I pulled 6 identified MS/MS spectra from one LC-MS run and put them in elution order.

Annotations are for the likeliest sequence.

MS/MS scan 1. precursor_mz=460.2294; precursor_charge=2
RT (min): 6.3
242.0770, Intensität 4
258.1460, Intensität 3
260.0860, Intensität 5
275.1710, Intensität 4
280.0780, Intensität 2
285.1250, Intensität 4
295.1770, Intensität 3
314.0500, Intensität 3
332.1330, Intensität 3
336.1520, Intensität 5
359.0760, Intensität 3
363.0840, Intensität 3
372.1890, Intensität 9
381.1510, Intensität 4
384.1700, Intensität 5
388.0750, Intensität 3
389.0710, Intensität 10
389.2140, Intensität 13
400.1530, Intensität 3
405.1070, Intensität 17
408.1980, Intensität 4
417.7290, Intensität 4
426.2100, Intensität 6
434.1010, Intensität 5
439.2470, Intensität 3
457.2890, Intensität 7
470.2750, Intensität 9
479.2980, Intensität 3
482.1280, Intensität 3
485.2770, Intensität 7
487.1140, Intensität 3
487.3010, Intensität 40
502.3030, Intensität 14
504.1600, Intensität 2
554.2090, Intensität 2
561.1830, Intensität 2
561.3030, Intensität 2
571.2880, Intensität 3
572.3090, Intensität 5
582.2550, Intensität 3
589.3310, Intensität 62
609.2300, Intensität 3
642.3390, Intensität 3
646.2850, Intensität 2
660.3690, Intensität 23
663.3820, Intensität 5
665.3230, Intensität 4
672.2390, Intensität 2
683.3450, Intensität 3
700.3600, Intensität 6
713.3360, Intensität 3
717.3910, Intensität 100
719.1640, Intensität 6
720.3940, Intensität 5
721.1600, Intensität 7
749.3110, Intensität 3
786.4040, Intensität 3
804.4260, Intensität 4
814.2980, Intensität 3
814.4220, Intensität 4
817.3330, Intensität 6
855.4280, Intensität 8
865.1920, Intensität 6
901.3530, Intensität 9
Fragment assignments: 275.17 y2+ +QK; 389.21 y3+ +N; 502.30 y4+ +L; 589.33 y5+ +S; 660.37 y6+ +A; 717.39 y7+ +G; 804.43 y8+ +S; 260.09 b3+ +DSG; 258.15 y2-NH3+; 372.19 y3-NH3+; 485.28 y4-NH3+; 572.31 y5-NH3+; 700.36 y7-NH3+; 786.40 y8-H2O+; 242.08 b3-H2O+; 400.15 b5-H2O+
Best hit: DSGASLNQK
Probability correct: 99%
Modified residues: none; Matched intensity: 52%

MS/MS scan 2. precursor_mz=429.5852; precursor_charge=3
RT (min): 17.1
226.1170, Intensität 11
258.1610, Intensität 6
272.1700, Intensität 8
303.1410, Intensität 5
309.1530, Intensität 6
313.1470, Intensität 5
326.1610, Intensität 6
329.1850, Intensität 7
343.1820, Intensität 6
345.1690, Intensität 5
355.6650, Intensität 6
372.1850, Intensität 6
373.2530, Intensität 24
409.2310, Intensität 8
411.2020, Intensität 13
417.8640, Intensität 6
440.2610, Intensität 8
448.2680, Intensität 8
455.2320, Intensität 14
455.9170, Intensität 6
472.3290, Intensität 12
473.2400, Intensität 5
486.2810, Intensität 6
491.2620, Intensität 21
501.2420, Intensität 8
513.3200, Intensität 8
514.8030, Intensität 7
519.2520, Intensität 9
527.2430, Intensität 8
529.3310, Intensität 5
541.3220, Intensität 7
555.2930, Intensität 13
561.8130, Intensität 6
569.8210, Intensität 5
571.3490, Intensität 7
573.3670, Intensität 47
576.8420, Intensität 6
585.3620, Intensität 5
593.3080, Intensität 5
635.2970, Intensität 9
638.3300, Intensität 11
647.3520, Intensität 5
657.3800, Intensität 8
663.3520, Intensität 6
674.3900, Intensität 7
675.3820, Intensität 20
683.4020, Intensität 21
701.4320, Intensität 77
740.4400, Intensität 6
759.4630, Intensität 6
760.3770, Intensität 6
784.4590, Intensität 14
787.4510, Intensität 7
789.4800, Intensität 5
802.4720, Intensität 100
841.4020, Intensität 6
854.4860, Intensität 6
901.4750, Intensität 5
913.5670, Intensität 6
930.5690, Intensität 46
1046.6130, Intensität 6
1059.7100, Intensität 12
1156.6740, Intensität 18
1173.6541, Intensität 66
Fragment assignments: 373.25 y3+ +VVR; 472.33 y4+ +V; 573.37 y5+ +T; 701.43 y6+ +Q; 802.47 y7+ +T; 930.57 y8+ +K; 1173.65 y11+ +GAD; 784.46 y7-H2O+; 372.19 int(GADK)
Best hit: IGADKTQTVVVR
Probability correct: 99%
Modified residues: none; Matched intensity: 47%

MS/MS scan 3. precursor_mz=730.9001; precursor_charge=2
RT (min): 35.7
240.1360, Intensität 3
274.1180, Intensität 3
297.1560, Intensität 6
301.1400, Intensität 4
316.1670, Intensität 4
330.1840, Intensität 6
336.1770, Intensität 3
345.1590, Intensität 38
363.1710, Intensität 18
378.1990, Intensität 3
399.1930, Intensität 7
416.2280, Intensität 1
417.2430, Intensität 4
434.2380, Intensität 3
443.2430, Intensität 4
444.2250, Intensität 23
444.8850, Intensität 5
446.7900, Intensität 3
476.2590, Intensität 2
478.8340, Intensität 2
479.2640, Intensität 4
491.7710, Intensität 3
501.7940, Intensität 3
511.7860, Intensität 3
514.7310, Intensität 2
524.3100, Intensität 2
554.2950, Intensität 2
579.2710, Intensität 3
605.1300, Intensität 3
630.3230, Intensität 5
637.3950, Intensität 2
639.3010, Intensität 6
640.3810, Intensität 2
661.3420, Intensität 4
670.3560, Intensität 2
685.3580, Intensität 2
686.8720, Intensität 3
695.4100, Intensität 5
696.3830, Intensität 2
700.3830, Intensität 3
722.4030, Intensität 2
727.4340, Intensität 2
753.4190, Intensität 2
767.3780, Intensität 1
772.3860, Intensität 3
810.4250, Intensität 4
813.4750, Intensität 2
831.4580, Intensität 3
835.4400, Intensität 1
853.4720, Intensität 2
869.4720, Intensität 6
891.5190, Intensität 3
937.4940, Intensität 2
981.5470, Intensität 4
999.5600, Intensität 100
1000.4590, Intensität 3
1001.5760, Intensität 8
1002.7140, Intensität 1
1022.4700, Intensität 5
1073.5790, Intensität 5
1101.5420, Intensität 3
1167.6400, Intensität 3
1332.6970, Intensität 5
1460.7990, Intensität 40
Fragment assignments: 524.31 y4+; 637.40 y5+ +L; 831.46 y7+ +HG; 999.56 y9+ +PA; 363.17 b4+; 630.32 b7+ +VPA; 767.38 b8+ +H; 937.49 b10+ +GL; 813.48 y7-H2O+; 443.24 y8-NH3++; 981.55 y9-H2O+; 491.77 y9-NH3++; 1167.64 y11-H2O+; 686.87 y13-NH3++; 345.16 b4-H2O+; 444.23 b5-H2O+; 1460.80 parent+; 476.26 int(PAHGL)
Best hit: AGFSVPAHGLYLTK
Probability correct: 90%
Modified residues: none; Matched intensity: 62%

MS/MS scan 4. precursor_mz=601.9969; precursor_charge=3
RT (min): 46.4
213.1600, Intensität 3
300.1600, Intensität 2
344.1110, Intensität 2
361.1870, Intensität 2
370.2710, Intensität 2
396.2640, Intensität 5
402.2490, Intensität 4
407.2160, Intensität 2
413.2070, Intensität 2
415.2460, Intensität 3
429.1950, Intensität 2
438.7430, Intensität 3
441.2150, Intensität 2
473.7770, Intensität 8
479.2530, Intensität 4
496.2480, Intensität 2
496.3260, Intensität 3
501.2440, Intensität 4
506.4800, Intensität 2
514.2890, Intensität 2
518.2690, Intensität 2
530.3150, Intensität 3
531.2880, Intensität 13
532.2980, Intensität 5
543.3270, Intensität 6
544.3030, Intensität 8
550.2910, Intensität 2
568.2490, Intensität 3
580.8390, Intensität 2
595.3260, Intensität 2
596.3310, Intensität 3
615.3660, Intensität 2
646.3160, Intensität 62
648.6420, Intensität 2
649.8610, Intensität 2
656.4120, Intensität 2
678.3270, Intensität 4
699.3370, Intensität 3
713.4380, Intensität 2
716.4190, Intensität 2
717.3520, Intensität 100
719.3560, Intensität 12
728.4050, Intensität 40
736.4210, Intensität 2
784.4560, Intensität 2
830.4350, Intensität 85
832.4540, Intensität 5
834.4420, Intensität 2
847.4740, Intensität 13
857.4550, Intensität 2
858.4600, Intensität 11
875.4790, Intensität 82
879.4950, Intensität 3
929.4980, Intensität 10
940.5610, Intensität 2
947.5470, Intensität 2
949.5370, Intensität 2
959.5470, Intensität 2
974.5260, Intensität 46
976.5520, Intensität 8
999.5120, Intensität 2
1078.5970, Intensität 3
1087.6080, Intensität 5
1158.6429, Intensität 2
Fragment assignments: 402.25 y3+ +INR; 531.29 y4+ +E; 646.32 y5+ +D; 717.35 y6+ +A; 830.44 y7+ +L; 929.50 y8+ +V; 396.26 b4+; 543.33 b5+ +F; 728.41 b7+ +AN; 875.48 b8+ +F; 699.34 y6-H2O+; 407.22 y7-NH3++; 857.46 b8-H2O+; 858.46 b8-NH3+; 596.33 parent-NH3+++; 213.16 int(VL); 361.19 int(NFV); 429.20 int(LADE)
Best hit: KGPIFANFVLADEINR
Probability correct: 99%
Modified residues: none; Matched intensity: 69%

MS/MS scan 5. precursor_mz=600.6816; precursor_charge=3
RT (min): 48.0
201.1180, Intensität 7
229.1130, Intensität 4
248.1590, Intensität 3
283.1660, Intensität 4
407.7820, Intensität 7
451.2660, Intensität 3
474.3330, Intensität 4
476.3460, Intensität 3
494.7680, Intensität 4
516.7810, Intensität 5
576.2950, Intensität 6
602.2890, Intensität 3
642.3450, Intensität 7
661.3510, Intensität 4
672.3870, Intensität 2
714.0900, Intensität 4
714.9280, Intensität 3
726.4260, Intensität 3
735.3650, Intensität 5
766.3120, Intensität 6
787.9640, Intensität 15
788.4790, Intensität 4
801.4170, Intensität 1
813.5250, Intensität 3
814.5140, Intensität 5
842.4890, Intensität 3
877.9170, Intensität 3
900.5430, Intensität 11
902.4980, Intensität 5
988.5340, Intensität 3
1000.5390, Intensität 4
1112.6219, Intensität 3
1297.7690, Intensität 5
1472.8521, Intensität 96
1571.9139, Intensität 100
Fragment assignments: 248.16 y2+ +TK; 474.33 y4+ +LI; 900.54 y8+; 1472.85 y13+; 1571.91 y14+ +V; 801.42 b7+
Best hit: DLVYRPGVSPLELITK
Probability correct: 90%
Modified residues: none; Matched intensity: 62%

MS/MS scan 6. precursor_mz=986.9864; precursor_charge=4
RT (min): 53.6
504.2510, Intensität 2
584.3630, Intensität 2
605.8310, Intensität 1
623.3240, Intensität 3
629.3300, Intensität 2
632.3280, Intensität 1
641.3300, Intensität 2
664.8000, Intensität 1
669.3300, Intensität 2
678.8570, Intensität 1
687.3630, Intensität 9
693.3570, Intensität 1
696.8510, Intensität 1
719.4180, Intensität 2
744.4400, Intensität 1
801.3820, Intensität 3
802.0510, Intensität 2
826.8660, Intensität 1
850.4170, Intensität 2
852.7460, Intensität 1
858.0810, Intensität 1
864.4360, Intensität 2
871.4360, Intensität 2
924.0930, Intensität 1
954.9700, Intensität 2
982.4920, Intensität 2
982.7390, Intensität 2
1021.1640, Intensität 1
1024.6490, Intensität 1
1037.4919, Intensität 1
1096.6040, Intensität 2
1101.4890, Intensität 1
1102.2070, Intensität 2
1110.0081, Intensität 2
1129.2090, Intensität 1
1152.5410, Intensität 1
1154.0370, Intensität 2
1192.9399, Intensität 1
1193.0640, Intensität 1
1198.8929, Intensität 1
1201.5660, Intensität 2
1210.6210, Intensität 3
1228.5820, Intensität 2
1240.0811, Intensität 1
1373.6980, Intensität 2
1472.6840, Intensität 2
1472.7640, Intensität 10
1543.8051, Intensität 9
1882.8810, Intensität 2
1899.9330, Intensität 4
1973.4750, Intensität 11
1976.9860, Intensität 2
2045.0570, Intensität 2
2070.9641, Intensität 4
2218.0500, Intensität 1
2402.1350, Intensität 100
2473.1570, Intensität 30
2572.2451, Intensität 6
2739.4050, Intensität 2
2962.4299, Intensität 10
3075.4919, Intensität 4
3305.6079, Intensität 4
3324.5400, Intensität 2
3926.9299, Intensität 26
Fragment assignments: 584.36 y5+; 669.33 y12++; 1882.88 y18+; 2070.96 y20+ +TS; 2218.05 y21+ +F; 2402.14 y23+ +PS; 1201.57 y23++; 801.38 y23+++; 2473.16 y24+ +A; 2572.25 y25+ +V; 858.08 y25+++; 2962.43 y28+ +LNY; 3075.49 y29+ +I; 1102.21 y31+++ +TQ; 954.97 y36++++; 641.33 b7+; 1096.60 b11+; 1210.62 b12+ +N; 1373.70 b13+ +Y; 1472.76 b14+ +V; 1543.81 b15+ +A; 1193.06 y23-NH3++; 1228.58 y24-NH3++; 1472.68 y28-H2O++; 1899.93 y36-H2O++; 623.32 b7-H2O+; 2045.06 b20-H2O+; 982.49 parent-H2O++++; 982.74 parent-NH3++++
Best hit: GAPQTSVTQILNYVAPSFTSNATSTADATDHVDPAQLR
Probability correct: 90%
Modified residues: none; Matched intensity: 70%

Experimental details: The sample material stems from Flavobacterium johnsoniae. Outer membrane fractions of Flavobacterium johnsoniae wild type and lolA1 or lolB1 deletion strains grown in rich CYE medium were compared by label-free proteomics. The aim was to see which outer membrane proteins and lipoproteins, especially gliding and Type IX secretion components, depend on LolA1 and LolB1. The enzyme used for digestion was trypsin. The peptides were measured on timsTOF Pro.